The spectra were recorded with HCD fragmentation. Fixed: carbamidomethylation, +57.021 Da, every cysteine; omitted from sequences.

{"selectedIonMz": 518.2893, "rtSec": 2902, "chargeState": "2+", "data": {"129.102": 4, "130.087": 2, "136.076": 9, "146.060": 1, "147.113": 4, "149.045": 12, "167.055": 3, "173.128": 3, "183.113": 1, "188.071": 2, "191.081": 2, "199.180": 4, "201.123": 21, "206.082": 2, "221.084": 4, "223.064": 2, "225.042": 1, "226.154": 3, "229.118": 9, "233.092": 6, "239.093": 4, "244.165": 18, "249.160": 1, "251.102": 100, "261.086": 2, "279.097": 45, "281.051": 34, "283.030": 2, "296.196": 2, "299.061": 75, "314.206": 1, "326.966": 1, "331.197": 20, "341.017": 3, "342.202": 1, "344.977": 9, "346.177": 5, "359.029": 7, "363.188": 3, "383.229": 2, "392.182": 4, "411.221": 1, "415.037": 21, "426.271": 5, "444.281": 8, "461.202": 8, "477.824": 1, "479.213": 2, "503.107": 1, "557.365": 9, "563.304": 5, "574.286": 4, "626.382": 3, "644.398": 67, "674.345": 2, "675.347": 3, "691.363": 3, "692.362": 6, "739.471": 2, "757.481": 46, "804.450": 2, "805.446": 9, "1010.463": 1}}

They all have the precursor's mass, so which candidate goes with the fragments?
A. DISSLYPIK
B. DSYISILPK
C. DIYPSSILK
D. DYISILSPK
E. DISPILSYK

D, peptide DYISILSPK. Per candidate, the matched b and y ions number 2 for A, 4 for B, 4 for C, 10 for D and 2 for E.

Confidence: near certain, 99%
Labelled peaks:
129.102  y1-H2O
130.087  y1-NH3
136.076  imm(Y)
147.113  y1
173.128  internal IS-CO
183.113  internal IS-H2O
201.123  internal IS
226.154  y2-H2O
244.165  y2
251.102  a2
261.086  b2-H2O
279.097  b2
296.196  internal ISI-H2O
314.206  internal ISI
331.197  y3
392.182  b3
426.271  y4-H2O
444.281  y4
461.202  b4-H2O
479.213  b4
557.365  y5
574.286  b5-H2O
626.382  y6-H2O
644.398  y6
739.471  y7-H2O
757.481  y7
Probably co-isolated: DLLQSLSEK (2+, m/z 516.78): b2 229.118, b3 342.202, y3 363.188, y5 563.304, y6 691.363, y7 804.450